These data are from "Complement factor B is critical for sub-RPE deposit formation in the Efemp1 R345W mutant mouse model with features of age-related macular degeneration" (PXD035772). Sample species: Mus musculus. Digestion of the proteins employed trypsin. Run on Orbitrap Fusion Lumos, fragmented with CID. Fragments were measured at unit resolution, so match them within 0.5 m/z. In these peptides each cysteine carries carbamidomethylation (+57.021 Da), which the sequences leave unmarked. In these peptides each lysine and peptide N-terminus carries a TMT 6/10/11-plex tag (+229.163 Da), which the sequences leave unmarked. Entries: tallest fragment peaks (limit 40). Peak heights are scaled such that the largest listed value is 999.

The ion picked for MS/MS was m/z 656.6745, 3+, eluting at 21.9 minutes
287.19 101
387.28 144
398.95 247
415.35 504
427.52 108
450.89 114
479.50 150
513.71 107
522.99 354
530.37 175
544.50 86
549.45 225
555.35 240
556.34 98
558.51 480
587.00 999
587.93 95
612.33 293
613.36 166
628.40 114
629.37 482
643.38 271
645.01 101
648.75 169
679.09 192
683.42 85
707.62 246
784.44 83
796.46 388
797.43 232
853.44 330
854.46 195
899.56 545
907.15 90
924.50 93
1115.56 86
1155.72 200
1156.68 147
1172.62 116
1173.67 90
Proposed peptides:
1. RGSP(ox)GEAGSAGP(ox)AGPP(ox)GLR: 0.60
Precursor neutral mass: 1967.002 Da
Peak assignments:
y8(2+): 398.95
a2: 415.35
y9(2+): 427.52
b7(2+): 450.89
b8(2+): 479.50
b9(2+): 522.99
b3: 530.37
b10-H2O(2+): 549.45
y5: 555.35
y5 iso1: 556.34
b10(2+): 558.51
b11(2+): 587.00
y6: 612.33
b4 or b12(2+): 643.38
b13(2+): 679.09
y7: 683.42
b14(2+): 707.62
y8: 796.46
y8 iso1: 797.43
y9: 853.44
y9 iso1: 854.46
y10: 924.50
b10: 1115.56
b11: 1172.62
b11 iso1: 1173.67